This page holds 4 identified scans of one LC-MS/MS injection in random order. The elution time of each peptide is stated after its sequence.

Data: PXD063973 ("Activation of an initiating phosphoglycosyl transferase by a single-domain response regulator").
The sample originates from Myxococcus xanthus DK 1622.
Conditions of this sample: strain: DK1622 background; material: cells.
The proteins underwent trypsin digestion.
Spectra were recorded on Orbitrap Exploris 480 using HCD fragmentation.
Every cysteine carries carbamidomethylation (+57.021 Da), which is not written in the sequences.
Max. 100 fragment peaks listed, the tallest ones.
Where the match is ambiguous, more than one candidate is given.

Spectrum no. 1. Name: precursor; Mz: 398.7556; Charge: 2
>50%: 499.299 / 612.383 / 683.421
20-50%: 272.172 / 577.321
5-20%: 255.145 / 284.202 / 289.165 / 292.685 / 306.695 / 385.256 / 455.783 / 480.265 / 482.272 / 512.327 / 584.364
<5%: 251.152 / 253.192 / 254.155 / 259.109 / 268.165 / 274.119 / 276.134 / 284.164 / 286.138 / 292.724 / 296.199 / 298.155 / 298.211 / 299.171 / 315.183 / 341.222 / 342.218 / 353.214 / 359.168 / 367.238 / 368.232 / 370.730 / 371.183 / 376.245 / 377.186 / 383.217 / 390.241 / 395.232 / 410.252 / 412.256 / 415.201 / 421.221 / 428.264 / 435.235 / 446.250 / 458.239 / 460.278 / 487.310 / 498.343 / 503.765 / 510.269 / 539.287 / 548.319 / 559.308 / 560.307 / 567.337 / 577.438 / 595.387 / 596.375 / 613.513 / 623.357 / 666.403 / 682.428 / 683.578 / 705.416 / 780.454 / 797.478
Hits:
* LALNIPR, 98%
Peak labels: 612.383 = y5, 683.421 = y6, 499.299 = y4, 272.172 = y2, 385.256 = y3, 255.145 = y2-NH3, 306.695 = y5^2+, 482.272 = y4-NH3, 298.211 = b3, 299.171 = ALN internal, 412.256 = b4, 368.232 = y3-NH3, 390.241 = precursor-NH3^2+, 395.232 = b4-NH3
tR = 23.8 min

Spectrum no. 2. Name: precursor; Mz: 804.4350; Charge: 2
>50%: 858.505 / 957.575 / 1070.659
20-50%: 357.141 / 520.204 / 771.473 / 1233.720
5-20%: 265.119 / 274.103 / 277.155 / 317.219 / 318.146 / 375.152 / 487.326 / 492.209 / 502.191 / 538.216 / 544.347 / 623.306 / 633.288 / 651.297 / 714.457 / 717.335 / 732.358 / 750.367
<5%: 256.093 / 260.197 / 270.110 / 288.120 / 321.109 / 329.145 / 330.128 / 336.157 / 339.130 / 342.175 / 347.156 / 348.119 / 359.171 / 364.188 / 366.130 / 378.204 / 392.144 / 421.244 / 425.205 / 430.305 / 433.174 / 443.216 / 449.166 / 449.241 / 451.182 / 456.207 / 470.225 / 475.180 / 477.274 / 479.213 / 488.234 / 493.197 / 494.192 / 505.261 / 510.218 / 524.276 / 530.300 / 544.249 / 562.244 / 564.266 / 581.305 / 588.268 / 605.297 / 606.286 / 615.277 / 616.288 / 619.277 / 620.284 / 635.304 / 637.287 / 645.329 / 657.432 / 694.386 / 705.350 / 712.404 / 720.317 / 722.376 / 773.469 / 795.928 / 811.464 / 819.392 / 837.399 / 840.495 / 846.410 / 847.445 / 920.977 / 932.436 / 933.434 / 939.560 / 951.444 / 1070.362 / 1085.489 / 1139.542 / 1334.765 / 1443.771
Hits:
* SDATYLVSGGLGGLGLK, 99%
Peak labels: 858.505 = y10, 957.575 = y11, 1070.659 = y12, 771.473 = y9, 357.141 = b4-H2O, 520.204 = b5-H2O, 1233.720 = y13, 375.152 = b4, 633.288 = b6-H2O, 274.103 = b3, 651.297 = b6, 544.347 = y6, 317.219 = y3, 538.216 = b5, 714.457 = y8, 732.358 = b7-H2O, 277.155 = YL internal, 265.119 = TY internal, 487.326 = y5, 750.367 = b7, 623.306 = a6, 318.146 = ATY-H2O internal, 510.218 = a5, 270.110 = DAT-H2O internal, 378.204 = TYL internal, 430.305 = y4, 449.241 = ATYL internal, 1334.765 = y14, 657.432 = y7, 336.157 = ATY internal, 722.376 = a7, 840.495 = y10-H2O, 288.120 = DAT internal, 347.156 = a4, 451.182 = DATY internal, 939.560 = y11-H2O, 795.928 = precursor-NH3^2+, 260.197 = y2, 933.434 = b10-H2O, 819.392 = b8-H2O, 256.093 = b3-H2O, 837.399 = b8, 421.244 = y10-NH3^2+, 477.274 = TYLV internal, 951.444 = b10
tR = 32.2 min

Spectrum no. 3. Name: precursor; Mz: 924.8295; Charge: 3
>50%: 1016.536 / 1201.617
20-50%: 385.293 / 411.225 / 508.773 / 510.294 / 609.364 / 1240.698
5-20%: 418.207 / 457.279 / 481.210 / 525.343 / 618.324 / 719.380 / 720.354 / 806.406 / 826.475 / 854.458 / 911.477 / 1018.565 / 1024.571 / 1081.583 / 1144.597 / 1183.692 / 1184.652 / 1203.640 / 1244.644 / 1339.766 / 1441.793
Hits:
* ILQGLDDVGLGYLTLGQPLSTLSGGER, 99%
Peak labels: 1016.536 = y10, 1201.617 = y12, 508.773 = y10^2+, 806.406 = y8, 1144.597 = y11, 1081.583 = b11, 719.380 = y7, 1244.644 = b12, 618.324 = y6, 911.477 = b9, 854.458 = b8, 1024.571 = b10, 418.207 = y4, 525.343 = b5
tR = 42.1 min

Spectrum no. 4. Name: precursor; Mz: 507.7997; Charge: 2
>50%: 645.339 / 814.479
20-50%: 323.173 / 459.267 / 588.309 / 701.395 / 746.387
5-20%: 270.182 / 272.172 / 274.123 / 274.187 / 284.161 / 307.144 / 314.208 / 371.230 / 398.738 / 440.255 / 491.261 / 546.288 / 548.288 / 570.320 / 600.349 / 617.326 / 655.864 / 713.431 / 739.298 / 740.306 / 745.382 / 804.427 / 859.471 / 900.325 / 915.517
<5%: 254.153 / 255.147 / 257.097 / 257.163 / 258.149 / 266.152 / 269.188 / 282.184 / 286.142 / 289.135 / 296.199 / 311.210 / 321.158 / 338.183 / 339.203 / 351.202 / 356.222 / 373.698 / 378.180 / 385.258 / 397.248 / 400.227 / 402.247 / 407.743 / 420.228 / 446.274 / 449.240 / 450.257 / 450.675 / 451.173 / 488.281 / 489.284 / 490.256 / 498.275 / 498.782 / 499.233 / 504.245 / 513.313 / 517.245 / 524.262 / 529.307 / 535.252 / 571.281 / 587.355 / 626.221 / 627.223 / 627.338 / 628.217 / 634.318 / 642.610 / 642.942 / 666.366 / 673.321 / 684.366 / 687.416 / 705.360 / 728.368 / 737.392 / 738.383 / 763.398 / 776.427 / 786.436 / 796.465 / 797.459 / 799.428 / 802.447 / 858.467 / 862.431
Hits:
* TVLLEGQVR, 99%
Peak labels: 814.479 = y7, 588.309 = y5, 701.395 = y6, 459.267 = y4, 314.208 = b3, 274.187 = y2, 398.738 = y7-H2O^2+, 407.743 = y7^2+, 351.202 = y6^2+, 296.199 = b3-H2O, 684.366 = y6-NH3, 257.163 = y2-NH3, 797.459 = y7-NH3, 402.247 = y3, 796.465 = y7-H2O, 286.142 = y5-NH3^2+, 571.281 = y5-NH3
tR = 19.5 min